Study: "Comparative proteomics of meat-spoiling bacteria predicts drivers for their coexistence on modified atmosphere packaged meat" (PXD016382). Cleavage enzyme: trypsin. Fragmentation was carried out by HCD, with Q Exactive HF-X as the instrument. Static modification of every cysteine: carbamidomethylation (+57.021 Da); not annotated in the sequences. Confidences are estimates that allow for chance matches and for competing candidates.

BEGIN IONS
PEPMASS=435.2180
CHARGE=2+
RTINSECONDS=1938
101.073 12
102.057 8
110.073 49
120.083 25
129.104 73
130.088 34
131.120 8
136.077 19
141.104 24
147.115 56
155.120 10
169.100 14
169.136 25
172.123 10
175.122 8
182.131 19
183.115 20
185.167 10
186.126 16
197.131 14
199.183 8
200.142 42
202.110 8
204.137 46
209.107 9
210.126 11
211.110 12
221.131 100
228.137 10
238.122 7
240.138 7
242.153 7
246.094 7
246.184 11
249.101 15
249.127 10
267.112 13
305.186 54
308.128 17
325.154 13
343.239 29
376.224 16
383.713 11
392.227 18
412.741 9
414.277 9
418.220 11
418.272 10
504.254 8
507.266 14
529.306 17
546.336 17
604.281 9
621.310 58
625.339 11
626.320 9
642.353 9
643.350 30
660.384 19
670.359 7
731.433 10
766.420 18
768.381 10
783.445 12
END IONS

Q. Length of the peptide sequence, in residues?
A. A total of 8 residues.

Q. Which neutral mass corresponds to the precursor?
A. 868.421 Da [(m/z − 1.00728) × 2].

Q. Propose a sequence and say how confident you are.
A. TFNMAGTK
How sure: almost certain, 98%
Close rivals: none

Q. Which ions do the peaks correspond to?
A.
y1 +K: 147.115
y3 +GT: 305.186
y4 +A: 376.224
y5 +M: 507.266
y6 +N: 621.310
y7 +F: 768.381
b2 +TF: 249.127
y1-H2O: 129.104
y1-NH3: 130.088
y6-NH3: 604.281
a2: 221.131
imm. F: 120.083

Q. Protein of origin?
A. cysteine-S-conjugate beta-lyase (CKN69_05280, A0A7Z8CYU5, Carnobacterium divergens), residues 238 to 245 (other genes whose proteins hold it: 1).

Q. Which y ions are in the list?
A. y1, y3, y4, y5, y6 and y7.

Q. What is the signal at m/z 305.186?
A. The signal at m/z 305.186 is annotated y3: the last 3 residues (GTK), charge 1+.